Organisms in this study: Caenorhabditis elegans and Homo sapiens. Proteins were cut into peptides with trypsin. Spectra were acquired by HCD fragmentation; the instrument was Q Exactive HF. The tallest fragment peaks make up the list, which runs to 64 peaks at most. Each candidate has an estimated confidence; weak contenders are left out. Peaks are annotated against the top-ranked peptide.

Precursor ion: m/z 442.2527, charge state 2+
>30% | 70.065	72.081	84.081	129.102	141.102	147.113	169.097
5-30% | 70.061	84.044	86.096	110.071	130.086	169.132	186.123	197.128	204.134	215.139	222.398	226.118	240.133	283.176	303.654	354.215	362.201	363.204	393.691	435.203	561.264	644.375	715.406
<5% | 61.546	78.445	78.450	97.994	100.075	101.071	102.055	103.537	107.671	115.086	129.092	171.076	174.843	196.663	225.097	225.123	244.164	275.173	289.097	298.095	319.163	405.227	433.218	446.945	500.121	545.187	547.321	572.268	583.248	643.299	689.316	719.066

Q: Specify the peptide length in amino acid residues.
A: Peptide length = 9 residues.

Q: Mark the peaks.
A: imm. P 70.065 | b2+ 169.097 | a2+ 141.102 | imm. K-NH3 84.081 | y1-H2O+ 129.102 | y1+ 147.113 | y2+ 204.134 | y1-NH3+ 130.086 | y6+ 644.375 | b3+ 240.133 | y2-H2O+ 186.123 | internal-PK(cam) 283.176 | y7+ 715.406 | y4+ 362.201 | internal-APK(cam) 354.215 | y5+ 547.321

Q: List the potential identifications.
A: APAPK(cam)ASGK, good, 90%

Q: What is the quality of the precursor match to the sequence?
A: Theory gives m/z 442.2534; the error is then -1.7 ppm.

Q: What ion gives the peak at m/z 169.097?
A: Identity of m/z 169.097: b2+ - the first 2 residues (AP), charge 1+.

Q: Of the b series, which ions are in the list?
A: b2 and b3.